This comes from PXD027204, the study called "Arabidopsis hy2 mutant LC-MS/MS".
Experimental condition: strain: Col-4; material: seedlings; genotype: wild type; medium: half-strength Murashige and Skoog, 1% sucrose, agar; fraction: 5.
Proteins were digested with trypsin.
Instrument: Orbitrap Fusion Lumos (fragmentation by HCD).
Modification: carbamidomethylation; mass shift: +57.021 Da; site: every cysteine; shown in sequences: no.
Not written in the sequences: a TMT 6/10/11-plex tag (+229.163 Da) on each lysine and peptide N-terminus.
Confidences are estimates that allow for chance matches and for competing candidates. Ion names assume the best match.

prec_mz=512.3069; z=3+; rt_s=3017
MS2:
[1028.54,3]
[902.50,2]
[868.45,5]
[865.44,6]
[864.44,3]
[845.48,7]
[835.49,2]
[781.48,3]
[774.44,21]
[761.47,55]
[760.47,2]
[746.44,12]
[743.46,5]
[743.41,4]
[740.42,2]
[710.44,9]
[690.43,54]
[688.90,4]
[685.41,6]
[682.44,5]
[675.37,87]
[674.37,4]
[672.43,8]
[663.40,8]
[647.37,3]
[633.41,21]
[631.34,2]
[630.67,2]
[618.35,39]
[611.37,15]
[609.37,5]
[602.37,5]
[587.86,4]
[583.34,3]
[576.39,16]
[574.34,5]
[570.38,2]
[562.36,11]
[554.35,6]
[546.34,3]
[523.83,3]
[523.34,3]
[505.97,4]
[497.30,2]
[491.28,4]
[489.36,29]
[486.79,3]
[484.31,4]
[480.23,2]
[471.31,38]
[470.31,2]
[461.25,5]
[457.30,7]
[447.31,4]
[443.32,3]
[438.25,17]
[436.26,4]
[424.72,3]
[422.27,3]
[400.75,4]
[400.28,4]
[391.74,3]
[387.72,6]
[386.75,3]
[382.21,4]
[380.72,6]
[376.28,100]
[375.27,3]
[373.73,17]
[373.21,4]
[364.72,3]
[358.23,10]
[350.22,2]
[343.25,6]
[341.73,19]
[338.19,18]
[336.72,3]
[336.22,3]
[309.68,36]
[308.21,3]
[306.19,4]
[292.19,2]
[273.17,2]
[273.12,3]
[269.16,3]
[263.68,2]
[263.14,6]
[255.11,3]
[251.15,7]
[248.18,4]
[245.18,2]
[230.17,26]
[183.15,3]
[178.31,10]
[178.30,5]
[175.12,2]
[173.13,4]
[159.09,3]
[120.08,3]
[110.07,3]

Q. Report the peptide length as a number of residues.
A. It contains 12 residues.

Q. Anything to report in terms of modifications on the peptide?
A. Yes. To report: oxidation on M4.

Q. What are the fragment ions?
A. cleaved tag 230.17 | y2++ 245.18 | int AGGS 273.12 | y4-H2O++ 308.21 | y5-H2O++ 336.72 | b1+ 343.25 | y1+ 376.28 | b2+ 400.28 | a3+ 443.32 | b3+ 471.31 | y2+ 489.36 | b4-CH4SO+ 554.35 | y3+ 576.39 | b5-CH4SO+ 611.37 | b4+ 618.35 | y4+ 633.41 | a5+ 647.37 | y5-H2O+ 672.43 | b5+ 675.37 | y5+ 690.43 | b6-CH4SO+ 710.44 | y6-H2O+ 743.46 | a6+ 746.44 | y6+ 761.47 | b6+ 774.44 | b7-CH4SO+ 781.48 | b7+ 845.48 | b8+ 902.50 | b10-H2O+ 1028.54

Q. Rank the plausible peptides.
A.
1) LGAM[Oxidation]GVAGGSIK	99%